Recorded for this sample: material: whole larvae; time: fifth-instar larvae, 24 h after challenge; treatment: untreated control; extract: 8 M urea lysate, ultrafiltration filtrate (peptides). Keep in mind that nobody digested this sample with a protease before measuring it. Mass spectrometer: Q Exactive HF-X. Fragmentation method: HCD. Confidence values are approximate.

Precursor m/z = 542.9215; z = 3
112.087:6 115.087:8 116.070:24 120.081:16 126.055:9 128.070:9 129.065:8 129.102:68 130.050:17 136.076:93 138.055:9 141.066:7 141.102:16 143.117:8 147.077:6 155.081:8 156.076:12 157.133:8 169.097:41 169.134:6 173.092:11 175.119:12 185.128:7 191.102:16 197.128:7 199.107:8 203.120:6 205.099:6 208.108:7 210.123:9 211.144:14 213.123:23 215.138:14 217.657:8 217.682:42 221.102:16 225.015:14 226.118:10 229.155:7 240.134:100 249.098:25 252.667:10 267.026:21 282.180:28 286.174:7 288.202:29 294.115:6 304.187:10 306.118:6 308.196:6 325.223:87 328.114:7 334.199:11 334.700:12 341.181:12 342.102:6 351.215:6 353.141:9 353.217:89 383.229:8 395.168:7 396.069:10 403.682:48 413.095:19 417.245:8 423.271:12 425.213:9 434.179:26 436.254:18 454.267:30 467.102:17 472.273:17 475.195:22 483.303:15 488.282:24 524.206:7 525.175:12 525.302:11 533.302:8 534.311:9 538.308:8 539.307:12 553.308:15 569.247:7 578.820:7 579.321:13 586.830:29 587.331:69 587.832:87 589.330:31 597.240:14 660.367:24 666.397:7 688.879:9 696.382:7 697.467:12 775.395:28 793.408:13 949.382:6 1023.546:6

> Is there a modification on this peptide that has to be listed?
Yes, report cyclisation to pyroglutamate on the N-terminus.

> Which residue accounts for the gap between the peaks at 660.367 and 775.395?
Between the peaks lies a gap of 115.028, matching aspartate (D), for which the residue mass is 115.027.

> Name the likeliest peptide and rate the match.
[Gln->pyro-Glu]-QHGQYASPDATAEIR
Conf.: 99%

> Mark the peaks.
112.087 (imm(R-NH3)) | 136.076 (imm(Y)) | 175.119 (y_1) | 221.102 (a_2) | 249.098 (b_2) | 288.202 (y_2) | 306.118 (b_3) | 417.245 (y_3) | 434.179 (b_4) | 475.195 (b_9-H2O^2) | 488.282 (y_4) | 569.247 (a_5) | 589.330 (y_5) | 597.240 (b_5) | 660.367 (y_6) | 775.395 (y_7) | 949.382 (b_9-H2O)